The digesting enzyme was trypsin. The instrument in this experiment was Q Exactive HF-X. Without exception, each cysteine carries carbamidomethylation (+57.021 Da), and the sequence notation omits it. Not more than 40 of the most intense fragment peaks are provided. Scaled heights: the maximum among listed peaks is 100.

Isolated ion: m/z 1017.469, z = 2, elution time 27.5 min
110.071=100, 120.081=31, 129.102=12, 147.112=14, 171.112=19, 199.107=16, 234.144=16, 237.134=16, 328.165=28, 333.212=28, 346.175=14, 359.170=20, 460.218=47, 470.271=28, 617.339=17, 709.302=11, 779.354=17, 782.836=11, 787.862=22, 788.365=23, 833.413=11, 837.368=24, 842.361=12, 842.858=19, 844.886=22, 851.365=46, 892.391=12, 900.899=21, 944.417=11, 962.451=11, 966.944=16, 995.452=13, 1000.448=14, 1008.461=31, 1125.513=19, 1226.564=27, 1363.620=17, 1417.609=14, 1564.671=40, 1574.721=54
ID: TPFNPNHTYESEFHVSK - 0.99
Mods: none
Chemical formula: C92H128N24O29
Monoisotopic mass: 2032.9279 Da
Matched intensity: 94%
Cleavages seen: 14 of 16
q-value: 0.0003
Precursor neutral mass: 2032.923 Da
Stretches of unproven order: P5-N6, S11-E12
Annotated peaks:
110.071=100 imm H, 120.081=31 imm F, 129.102=12 y1-H2O, 147.112=14 y1, 171.112=19 a2, 199.107=16 b2, 234.144=16 y2, 237.134=16 int(HV), 328.165=28 b3-H2O, 333.212=28 y3, 346.175=14 b3, 359.170=20 int(PFN), 460.218=47 b4, 470.271=28 y4, 617.339=17 y5, 709.302=11 b12^2, 779.354=17 y13-NH3^2, 782.836=11 b13^2, 787.862=22 y13^2, 788.365=23 y13^2 isotope, 833.413=11 y7, 837.368=24 ?, 842.361=12 b14-H2O^2, 842.858=19 b14-NH3^2, 844.886=22 y14^2, 851.365=46 b14^2, 892.391=12 b8-NH3, 900.899=21 b15^2, 944.417=11 b16^2, 962.451=11 y8, 966.944=16 y16^2, 995.452=13 ?, 1000.448=14 ?, 1008.461=31 prec-H2O^2, 1125.513=19 y9, 1226.564=27 y10, 1363.620=17 y11, 1417.609=14 b12, 1564.671=40 b13, 1574.721=54 y13